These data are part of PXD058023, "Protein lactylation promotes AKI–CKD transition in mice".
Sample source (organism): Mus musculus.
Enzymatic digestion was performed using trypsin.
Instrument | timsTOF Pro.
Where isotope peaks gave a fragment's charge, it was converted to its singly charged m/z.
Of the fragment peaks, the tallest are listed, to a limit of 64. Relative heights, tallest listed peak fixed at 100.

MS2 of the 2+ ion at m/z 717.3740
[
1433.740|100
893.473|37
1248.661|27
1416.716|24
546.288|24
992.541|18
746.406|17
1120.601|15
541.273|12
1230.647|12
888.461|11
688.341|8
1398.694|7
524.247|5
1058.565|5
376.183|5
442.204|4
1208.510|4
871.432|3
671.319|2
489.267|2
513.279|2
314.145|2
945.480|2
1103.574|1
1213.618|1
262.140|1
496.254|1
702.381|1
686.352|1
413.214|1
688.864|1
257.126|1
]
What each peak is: y2 +DK at 262.140 | y3 +N at 376.183 | y4 +L at 489.267 | y5 +G at 546.288 | y6 +K(+72.02) at 746.406 | y7 +F at 893.473 | y8 +V at 992.541 | y9 +Q at 1120.601 | y10 +Q at 1248.661 | y11(2+) +Q at 688.864 | b3 +GQQ at 314.145 | b4 +Q at 442.204 | b5 +V at 541.273 | b6 +F at 688.341 | b7 +K(+72.02) at 888.461 | b8 +G at 945.480 | b9 +L at 1058.565 | y9-NH3 at 1103.574 | y10-H2O at 1230.647 | b5-NH3 at 524.247 | b6-NH3 at 671.319 | b7-NH3 at 871.432 | a5 at 513.279 | precursor at 1433.740 | internal QQ at 257.126
Sequence: GQQQVFK(+72.02)GLNDK
Certainty: 0.90
PTMs: lactylation on K7
Formula: C62H100N18O21
Theoretical neutral mass: 1432.7310 Da
Error: +1.7 ppm
Intensity explained: 89%
Protein's organism: Mus musculus
Residues whose order the peaks leave open: D11-K12